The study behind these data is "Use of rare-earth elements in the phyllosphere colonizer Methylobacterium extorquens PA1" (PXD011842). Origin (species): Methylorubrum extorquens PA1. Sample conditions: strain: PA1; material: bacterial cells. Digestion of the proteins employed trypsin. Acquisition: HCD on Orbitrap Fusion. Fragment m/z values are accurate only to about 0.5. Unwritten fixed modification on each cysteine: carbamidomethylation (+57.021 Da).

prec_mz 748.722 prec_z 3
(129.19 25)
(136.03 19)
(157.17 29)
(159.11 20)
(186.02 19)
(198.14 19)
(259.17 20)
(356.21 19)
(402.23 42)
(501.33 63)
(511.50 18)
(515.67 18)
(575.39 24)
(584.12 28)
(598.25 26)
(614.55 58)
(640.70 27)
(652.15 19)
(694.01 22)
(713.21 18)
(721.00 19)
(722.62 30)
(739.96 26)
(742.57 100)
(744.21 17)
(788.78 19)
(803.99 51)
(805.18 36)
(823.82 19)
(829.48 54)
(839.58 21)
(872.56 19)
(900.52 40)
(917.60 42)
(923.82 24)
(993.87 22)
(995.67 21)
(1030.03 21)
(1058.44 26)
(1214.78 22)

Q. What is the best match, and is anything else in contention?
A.
1. WGEPNGYILGQEASGAIVGGLR - very strong, 99%

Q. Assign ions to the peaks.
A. 742.57 [y(8)]; 501.33 [y(5)]; 614.55 [y(6)]; 829.48 [y(9)]; 917.60 [b(8)]; 402.23 [y(4)]; 900.52 [y(10)]; 157.17 [y(1)-H2O]; 584.12 [b(5)]; 1214.78 [y(13)]; 1030.03 [y(21)++]; 159.11 [imm W]; 136.03 [imm Y]; 721.00 [y(15)++]; 872.56 [b(17)++]; 515.67 [y(11)++ or b(9)++]

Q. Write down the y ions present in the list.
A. y4, y5, y6, y8, y9, y10, y13, y15 and y21.

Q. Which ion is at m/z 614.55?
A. For m/z 614.55, the assignment is y(6): the last 6 residues (IVGGLR), charge 1+.

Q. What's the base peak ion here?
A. The ion y(8) accounts for m/z 742.57: the last 8 residues (GAIVGGLR), charge 1+.